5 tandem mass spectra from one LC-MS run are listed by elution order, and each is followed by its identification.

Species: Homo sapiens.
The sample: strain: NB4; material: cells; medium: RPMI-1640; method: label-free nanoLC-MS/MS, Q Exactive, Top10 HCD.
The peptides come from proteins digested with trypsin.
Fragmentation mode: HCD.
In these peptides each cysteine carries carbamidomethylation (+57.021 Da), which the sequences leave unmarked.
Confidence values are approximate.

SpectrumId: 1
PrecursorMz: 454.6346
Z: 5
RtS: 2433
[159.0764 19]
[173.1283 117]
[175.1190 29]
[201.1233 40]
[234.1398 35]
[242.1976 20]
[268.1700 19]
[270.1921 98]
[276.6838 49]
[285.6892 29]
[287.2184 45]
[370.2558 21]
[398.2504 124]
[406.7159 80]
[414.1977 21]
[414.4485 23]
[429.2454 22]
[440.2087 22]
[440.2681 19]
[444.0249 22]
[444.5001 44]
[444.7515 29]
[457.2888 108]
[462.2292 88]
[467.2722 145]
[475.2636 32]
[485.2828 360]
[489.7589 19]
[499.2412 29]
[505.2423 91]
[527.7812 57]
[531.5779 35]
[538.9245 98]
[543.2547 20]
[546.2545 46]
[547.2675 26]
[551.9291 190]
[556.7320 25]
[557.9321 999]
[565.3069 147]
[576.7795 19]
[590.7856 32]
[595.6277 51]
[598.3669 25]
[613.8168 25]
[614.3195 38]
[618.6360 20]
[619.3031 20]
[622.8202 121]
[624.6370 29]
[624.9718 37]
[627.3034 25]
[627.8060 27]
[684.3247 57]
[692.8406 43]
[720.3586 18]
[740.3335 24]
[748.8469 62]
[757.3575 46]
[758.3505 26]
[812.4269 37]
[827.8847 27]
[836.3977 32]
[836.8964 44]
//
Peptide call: RLQSIGTENTEENRRFYR
Confidence: 0.99
PTMs: none; Intensity explained: 66%
Identified fragments: 557.9321 -> y13^3, 485.2828 -> b4, 467.2722 -> b4-H2O, 398.2504 -> b3, 173.1283 -> int. SI-CO, 457.2888 -> a4, 538.9245 -> y12^3, 270.1921 -> b2, 505.2423 -> y11^3, 462.2292 -> y10^3, 748.8469 -> y11-NH3^2, 684.3247 -> y10-NH3^2, 757.3575 -> y11^2, 836.8964 -> y13^2 M+1, 692.8406 -> y10^2, 201.1233 -> int. SI, 624.9718 -> y15^3 M+1, 234.1398 -> b4-H2O^2, 836.3977 -> y13^2, 175.1190 -> y1, 624.6370 -> y15^3, 627.8060 -> y9-NH3^2 M+1, 827.8847 -> y13-NH3^2, 627.3034 -> y9-NH3^2, 598.3669 -> b5, 370.2558 -> a3, 242.1976 -> a2, 159.0764 -> int. GT, 576.7795 -> y8-NH3^2

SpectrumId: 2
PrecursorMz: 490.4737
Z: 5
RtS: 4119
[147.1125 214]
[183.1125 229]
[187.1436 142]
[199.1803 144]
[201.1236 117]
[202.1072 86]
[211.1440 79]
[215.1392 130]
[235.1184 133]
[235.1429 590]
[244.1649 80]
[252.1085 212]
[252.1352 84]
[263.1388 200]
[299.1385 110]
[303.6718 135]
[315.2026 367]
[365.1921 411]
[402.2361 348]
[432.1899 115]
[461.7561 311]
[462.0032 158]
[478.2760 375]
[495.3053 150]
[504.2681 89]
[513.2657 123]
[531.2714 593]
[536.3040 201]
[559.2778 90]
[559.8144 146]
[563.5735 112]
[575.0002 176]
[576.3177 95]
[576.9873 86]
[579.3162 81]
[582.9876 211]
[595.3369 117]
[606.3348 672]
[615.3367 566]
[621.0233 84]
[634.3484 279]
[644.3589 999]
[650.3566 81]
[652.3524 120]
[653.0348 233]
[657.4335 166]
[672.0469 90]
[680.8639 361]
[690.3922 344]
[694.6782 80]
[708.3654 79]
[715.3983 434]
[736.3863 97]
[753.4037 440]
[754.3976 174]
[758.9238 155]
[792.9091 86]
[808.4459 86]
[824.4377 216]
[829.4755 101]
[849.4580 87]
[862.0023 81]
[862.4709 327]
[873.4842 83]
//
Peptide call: YVATLGVEVHPLVFHTN[Deamidated]RGPIK
Confidence: 0.90
PTMs: deamidation on N17; Intensity explained: 20%
Identified fragments: 235.1429 -> a2, 615.3367 -> y16^3, 690.3922 -> y12^2, 634.3484 -> y17^3, 147.1125 -> y1, 263.1388 -> b2, 758.9238 -> y13^2, 576.3177 -> y10-H2O^2, 672.0469 -> y18^3, 808.4459 -> y14^2, 873.4842 -> b16-H2O^2

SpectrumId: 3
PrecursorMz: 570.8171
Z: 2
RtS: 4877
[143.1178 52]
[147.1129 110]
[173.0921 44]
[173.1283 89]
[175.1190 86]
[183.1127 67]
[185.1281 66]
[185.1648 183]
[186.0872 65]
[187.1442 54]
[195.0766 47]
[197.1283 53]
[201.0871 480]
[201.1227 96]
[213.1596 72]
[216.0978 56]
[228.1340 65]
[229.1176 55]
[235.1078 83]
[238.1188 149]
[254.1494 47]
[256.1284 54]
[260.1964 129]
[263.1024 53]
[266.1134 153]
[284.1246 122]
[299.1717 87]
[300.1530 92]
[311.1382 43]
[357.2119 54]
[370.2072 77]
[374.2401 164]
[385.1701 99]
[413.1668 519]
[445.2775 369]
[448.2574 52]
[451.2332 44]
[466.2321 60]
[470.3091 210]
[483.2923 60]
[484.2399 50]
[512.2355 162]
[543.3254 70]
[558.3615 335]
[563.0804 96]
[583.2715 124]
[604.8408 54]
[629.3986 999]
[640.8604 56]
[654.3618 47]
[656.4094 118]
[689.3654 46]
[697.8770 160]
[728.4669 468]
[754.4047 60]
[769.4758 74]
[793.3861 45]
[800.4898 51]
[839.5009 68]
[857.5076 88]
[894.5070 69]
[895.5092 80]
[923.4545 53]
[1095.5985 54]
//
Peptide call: [Gln->pyro-Glu]-QTAEVALANLK
Confidence: 0.99
PTMs: cyclisation to pyroglutamate on the N-terminus; Intensity explained: 66%
Identified fragments: 629.3986 -> y6, 413.1668 -> b4, 201.0871 -> int. AE, 728.4669 -> y7, 445.2775 -> y4, 558.3615 -> y5, 374.2401 -> y3, 512.2355 -> b5, 266.1134 -> b3-H2O, 260.1964 -> y2, 583.2715 -> b6, 284.1246 -> b3, 147.1129 -> y1, 385.1701 -> a4, 201.1227 -> int. EV-CO, 300.1530 -> int. AEV, 857.5076 -> y8, 299.1717 -> int. LAN, 370.2072 -> int. ALAN, 839.5009 -> y8-H2O, 185.1281 -> int. AL, 186.0872 -> int. AN, 228.1340 -> int. NL, 229.1176 -> int. EV, 357.2119 -> y3-NH3, 256.1284 -> a3, 484.2399 -> a5, 195.0766 -> b2-H2O, 173.0921 -> int. TA

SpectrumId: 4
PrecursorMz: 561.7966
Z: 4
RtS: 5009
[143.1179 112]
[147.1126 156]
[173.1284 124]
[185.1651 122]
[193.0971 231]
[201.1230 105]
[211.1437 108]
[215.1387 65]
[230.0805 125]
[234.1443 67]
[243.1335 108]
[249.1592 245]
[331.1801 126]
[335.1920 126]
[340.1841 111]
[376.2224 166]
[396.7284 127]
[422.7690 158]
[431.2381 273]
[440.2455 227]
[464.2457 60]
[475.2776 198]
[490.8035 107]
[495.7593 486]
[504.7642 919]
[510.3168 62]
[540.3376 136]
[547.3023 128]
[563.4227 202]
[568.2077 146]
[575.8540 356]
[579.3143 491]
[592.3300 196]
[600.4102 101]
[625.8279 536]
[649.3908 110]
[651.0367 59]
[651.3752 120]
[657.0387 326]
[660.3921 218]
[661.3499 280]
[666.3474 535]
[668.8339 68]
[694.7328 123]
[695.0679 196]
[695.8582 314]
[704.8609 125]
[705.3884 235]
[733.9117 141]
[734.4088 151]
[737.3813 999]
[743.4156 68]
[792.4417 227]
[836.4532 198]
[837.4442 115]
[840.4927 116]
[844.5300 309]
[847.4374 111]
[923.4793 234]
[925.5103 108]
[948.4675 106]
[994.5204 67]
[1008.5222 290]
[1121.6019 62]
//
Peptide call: RAHGGISLSELEASVASPFTSK
Confidence: 0.99
PTMs: none; Intensity explained: 59%
Identified fragments: 737.3813 -> y7, 504.7642 -> b10^2, 625.8279 -> b12^2, 666.3474 -> y6, 579.3143 -> y5, 495.7593 -> b10-H2O^2, 695.8582 -> b14-H2O^2, 1008.5222 -> b10, 661.3499 -> b13^2, 431.2381 -> b9-H2O^2, 923.4793 -> y9, 440.2455 -> b9^2, 792.4417 -> b8, 836.4532 -> y8, 592.3300 -> b6, 147.1126 -> y1, 396.7284 -> b8^2, 331.1801 -> b7-H2O^2, 335.1920 -> y3, 704.8609 -> b14^2, 173.1284 -> int. IS-CO, 340.1841 -> b7^2, 243.1335 -> int. EL, 201.1230 -> int. IS, 994.5204 -> y10, 234.1443 -> y2, 215.1387 -> int. EL-CO, 1121.6019 -> b11, 464.2457 -> y4-H2O

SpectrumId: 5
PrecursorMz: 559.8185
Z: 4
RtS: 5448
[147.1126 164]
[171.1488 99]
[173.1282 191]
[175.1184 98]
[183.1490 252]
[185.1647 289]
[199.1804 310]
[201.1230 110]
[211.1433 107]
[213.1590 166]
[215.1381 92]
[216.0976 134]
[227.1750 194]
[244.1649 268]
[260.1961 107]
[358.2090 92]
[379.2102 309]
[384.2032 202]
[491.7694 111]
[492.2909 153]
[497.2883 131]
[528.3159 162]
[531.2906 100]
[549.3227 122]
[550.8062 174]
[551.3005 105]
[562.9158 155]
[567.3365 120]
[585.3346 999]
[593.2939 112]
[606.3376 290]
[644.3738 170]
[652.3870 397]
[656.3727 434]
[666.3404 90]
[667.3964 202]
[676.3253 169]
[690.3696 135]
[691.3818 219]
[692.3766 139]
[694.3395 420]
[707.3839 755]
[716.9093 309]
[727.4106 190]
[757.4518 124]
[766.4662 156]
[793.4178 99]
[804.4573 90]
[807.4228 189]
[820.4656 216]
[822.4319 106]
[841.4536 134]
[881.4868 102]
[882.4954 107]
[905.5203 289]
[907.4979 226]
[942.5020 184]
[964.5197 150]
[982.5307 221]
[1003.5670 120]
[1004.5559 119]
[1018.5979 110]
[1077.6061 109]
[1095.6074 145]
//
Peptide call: VFHLLGVDTLVVTNAAGGLNPK via the M+1 peak
Confidence: 0.90
PTMs: none; Intensity explained: 34%
Identified fragments: 585.3346 -> y6, 656.3727 -> y7, 244.1649 -> y2, 982.5307 -> b9, 667.3964 -> b6, 384.2032 -> b3, 727.4106 -> y8, 942.5020 -> y10, 147.1126 -> y1, 528.3159 -> y5, 766.4662 -> b7, 964.5197 -> b9-H2O, 1095.6074 -> b10, 841.4536 -> y9, 497.2883 -> b4, 491.7694 -> b9^2, 1077.6061 -> b10-H2O, 882.4954 -> b8 M+1, 881.4868 -> b8, 358.2090 -> y3
Likely interfering peptide: LIADLGSTSITNLGFR/3 at m/z 559.98, with 175.1184 -> y1, 227.1750 -> b2, 379.2102 -> y3, 492.2909 -> y4, 606.3376 -> y5, 707.3839 -> y6, 820.4656 -> y7, 907.4979 -> y8